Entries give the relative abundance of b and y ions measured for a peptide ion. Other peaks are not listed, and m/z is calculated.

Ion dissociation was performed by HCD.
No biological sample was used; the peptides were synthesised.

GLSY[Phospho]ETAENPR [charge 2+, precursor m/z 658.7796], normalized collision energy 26
171.113: 20 b2
175.119: 4 y1
258.145: 13 b3
272.172: 38 y2
386.215: 33 y3
501.174: 3 b4
515.257: 29 y4
530.211: 2 y8^2
573.727: 100 y9^2
586.294: 44 y5
630.217: 6 b5
687.342: 59 y6
731.265: 6 b6
802.302: 4 b7
816.385: 50 y7
931.344: 5 b8
1045.387: 4 b9
1059.414: 27 y8
1146.446: 34 y9

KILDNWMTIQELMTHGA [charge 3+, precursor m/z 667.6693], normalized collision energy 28
147.076: 11 y2
242.186: 21 b2
284.135: 37 y3
315.157: 16 y6^2
355.270: 16 b3
385.183: 53 y4
443.708: 16 y8^2
470.297: 16 b4
500.250: 11 y9^2
501.758: 32 b8^2
516.224: 84 y5
558.299: 16 b9^2
584.340: 16 b5
629.308: 79 y6
686.850: 16 b11^2
758.350: 100 y7
770.420: 63 b6
886.409: 100 y8
901.460: 47 b7
999.493: 26 y9
1002.508: 68 b8
1100.541: 26 y10
1115.592: 32 b9

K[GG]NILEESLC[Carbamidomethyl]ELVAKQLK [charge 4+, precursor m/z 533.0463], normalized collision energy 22
235.640: 3 b3^2
292.182: 10 b4^2
356.703: 7 b5^2
357.188: 11 b2
363.543: 1 y9^3
400.274: 2 y7^2
401.237: 4 y10^3
421.224: 6 b6^2
430.248: 8 y11^3
464.740: 3 b7^2
464.795: 3 y8^2
470.272: 61 b3
473.262: 4 y12^3
516.276: 5 y13^3
544.810: 38 y9^2
553.971: 10 y14^3
583.356: 21 b4
591.666: 2 y15^3
601.352: 23 y10^2
629.680: 2 y16^3
644.868: 53 y11^2
709.390: 55 y12^2
712.399: 14 b5
773.911: 100 y13^2
830.453: 21 y14^2
841.441: 6 b6
928.473: 4 b7

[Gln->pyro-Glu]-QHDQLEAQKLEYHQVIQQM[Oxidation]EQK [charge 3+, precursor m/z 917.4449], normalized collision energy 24
147.113: 14 y1
249.098: 32 b2
275.171: 23 y2
364.125: 40 b3
492.184: 64 b4
551.249: 15 y4
605.268: 53 b5
642.822: 44 y10^2
652.318: 10 b11^2
679.308: 23 y5
724.354: 59 y11^2
734.310: 53 b6
788.875: 36 y12^2
802.379: 59 b13^2
805.348: 26 b7
807.367: 37 y6
845.417: 21 y13^2
866.408: 100 b14^2
909.464: 39 y14^2
915.942: 88 b15^2
920.451: 57 y7
933.406: 13 b8
972.484: 58 b16^2
973.494: 26 y15^2
1009.012: 59 y16^2
1019.519: 48 y8
1036.513: 20 b17^2
1061.501: 12 b9
1073.533: 84 y17^2
1100.543: 21 b18^2
1130.076: 40 y18^2
1147.578: 40 y9
1174.585: 27 b10
1194.105: 29 y19^2
1238.582: 18 b20^2
1251.618: 20 y20^2
1302.611: 11 b21^2
1303.628: 40 b11
1466.691: 13 b12

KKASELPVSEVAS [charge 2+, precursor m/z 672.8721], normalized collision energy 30
106.050: 5 y1
177.087: 27 y2
257.197: 4 b2
276.155: 8 y3
328.234: 3 b3
377.727: 6 b7^2
405.198: 2 y4
415.266: 2 b4
427.261: 11 b8^2
470.777: 11 b9^2
492.230: 3 y5
535.298: 100 b10^2
544.309: 7 b5
584.832: 88 b11^2
620.351: 66 b12^2
657.393: 54 b6
688.351: 17 y7
754.446: 3 b7
801.435: 3 y8
853.514: 29 b8
940.546: 9 b9
1069.589: 55 b10
1168.657: 22 b11

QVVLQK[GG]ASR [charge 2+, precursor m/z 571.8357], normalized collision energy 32
175.119: 12 y1
228.134: 25 b2
262.151: 13 y2
327.203: 12 b3
333.188: 22 y3
352.196: 5 y5^2
408.738: 15 y6^2
575.326: 40 y4
703.385: 66 y5
816.469: 77 y6
915.537: 100 y7
1014.605: 7 y8

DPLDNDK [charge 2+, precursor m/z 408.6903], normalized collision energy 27
147.113: 16 y1
213.087: 23 b2
262.140: 8 y2
302.650: 4 y5^2
326.171: 10 b3
351.177: 100 y6^2
376.183: 21 y3
441.198: 1 b4
491.210: 78 y4
555.241: 4 b5
604.294: 86 y5
701.346: 7 y6

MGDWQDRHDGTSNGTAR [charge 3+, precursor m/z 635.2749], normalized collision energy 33
175.119: 12 y1
189.069: 12 b2
304.096: 20 b3
404.225: 8 y4
490.175: 2 b4
508.231: 4 y10^2
513.714: 6 b8^2
518.268: 12 y5
571.228: 12 b9^2
586.282: 36 y11^2
599.738: 7 b10^2
605.300: 21 y6
618.234: 2 b5
643.795: 29 y12^2
650.262: 2 b11^2
706.348: 8 y7
707.825: 48 y13^2
733.261: 1 b6
763.369: 43 y8
800.864: 56 y14^2
858.378: 32 y15^2
878.396: 38 y9
886.888: 100 y16^2
889.362: 5 b7
1015.455: 7 y10

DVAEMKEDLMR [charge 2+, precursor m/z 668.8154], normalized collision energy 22
561.768: 100 y9^2
611.302: 33 y10^2
791.408: 67 y6
922.448: 33 y7